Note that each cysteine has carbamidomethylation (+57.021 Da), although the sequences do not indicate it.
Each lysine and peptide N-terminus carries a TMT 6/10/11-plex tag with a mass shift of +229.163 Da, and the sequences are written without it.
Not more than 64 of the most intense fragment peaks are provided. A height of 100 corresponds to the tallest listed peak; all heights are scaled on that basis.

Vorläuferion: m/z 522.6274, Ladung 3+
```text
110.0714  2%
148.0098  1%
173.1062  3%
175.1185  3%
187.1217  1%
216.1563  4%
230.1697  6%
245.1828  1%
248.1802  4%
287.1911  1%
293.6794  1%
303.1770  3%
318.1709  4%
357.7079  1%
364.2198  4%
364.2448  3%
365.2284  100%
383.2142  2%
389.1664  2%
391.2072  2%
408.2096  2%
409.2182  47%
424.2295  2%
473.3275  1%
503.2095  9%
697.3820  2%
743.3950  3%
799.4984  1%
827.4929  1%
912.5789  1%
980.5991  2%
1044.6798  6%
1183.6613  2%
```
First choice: RAEQLLQDAHR
Confidence: 90%
Next best: n/a
Calculated mass: 1564.8637 Da
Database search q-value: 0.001
Protein match: Laminin subunit beta-2 (Lamb2, Q61292)
Residues: 1583-1593
Neutral mass: 1564.860 Da
Order not fixed by the main ion series: R1-E3, L6-D8, A9-H10
Peak annotations: 230.1697: cleaved tag; 175.1185: y(1)+; 383.2142: y(3)+; 1183.6613: b(8)+; 697.3820: b(4)-NH3+; 110.0714: immonium H; 799.4984: a(5)+; 357.7079: b(4)++; 827.4929: b(5)+; 293.6794: b(3)++

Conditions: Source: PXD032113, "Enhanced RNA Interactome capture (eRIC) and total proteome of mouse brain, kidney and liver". Sample origin: Mus musculus. Proteins were proteolysed with trypsin. What were the spectra measured on? Orbitrap Fusion Lumos.